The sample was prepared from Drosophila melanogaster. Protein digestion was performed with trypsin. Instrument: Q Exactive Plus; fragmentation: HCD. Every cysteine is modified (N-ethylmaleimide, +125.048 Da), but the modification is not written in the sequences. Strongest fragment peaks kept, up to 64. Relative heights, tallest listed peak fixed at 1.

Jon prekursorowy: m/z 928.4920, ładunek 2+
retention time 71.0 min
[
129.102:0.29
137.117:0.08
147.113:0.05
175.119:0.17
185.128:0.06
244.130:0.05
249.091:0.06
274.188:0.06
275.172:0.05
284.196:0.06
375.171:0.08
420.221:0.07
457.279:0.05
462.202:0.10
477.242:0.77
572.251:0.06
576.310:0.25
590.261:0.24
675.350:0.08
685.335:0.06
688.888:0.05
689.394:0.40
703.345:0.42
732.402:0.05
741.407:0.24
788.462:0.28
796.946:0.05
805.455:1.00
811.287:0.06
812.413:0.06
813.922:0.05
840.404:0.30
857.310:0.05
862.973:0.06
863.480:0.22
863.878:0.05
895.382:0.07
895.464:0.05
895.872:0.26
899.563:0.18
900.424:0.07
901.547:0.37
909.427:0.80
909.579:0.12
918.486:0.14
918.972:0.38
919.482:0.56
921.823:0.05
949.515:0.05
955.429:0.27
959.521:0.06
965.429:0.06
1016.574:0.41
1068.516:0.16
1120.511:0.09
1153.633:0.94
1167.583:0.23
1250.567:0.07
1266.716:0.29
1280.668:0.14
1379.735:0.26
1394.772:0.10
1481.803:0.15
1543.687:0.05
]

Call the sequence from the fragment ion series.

From precursor m/z 928.4920 and charge 2+, the neutral mass comes to 1854.969 Da.

y ions in order from the C-terminus, measured from water plus a proton (19.018):
y1 175.119: +156.101 = R
y? 420.221: +245.102 = a gap (could be M + N, in either order)
y? 477.242: +57.021 = G
y? 576.310: +99.068 = V
y? 689.394: +113.084 = L/I
y? 788.462: +99.068 = V
y? 901.547: +113.085 = L/I
y? 1016.574: +115.027 = D
y? 1153.633: +137.059 = H
y? 1266.716: +113.083 = L/I
y? 1394.772: +128.056 = Q
y? 1481.803: +87.031 = S
Step from the final y ion to the whole peptide (MH+): 374.17 = a gap that this step does not resolve

b ladder as read from the N-terminus, with a proton (1.007) as the base:
b? 375.171: +374.164 = a gap that this step does not resolve
b? 462.202: +87.031 = S
b? 590.261: +128.059 = Q
b? 703.345: +113.084 = L/I
b? 840.404: +137.059 = H
b? 955.429: +115.025 = D
b? 1068.516: +113.087 = L/I
b? 1167.583: +99.067 = V
b? 1280.668: +113.085 = L/I
b? 1379.735: +99.067 = V

Result: <gap 374.164>SQLHDLVLVG<gap 245.102>R, incomplete where a mass is shown. Read L as L or I.

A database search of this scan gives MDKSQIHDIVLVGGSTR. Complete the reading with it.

374.164 = MDK (calculated 374.162)
245.102 = GST (calculated 245.101)
Whole peptide: calculated 1854.962 Da, measured 1854.969.

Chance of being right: 99%
Peak labels: y1 (175.119), DK internal (244.130), b3 (375.171), y4 (420.221), KSQI internal (457.279), b4 (462.202), y5 (477.242), b5-H2O (572.251), y6 (576.310), b5 (590.261), a6 (675.350), b6-H2O (685.335), y13-H2O 2+ (688.888), y7 (689.394), b6 (703.345), y14-H2O 2+ (732.402), y14 2+ (741.407), y8 (788.462), y15-NH3 2+ (796.946), y15 2+ (805.455), a7 (812.413), b7 (840.404), y16 2+ (862.973), y9 (901.547), p-H2O 2+ (919.482), b8 (955.429), y10 (1016.574), b9 (1068.516), y11 (1153.633), b10 (1167.583), y12 (1266.716), b11 (1280.668), b12 (1379.735), y13 (1394.772), y14 (1481.803)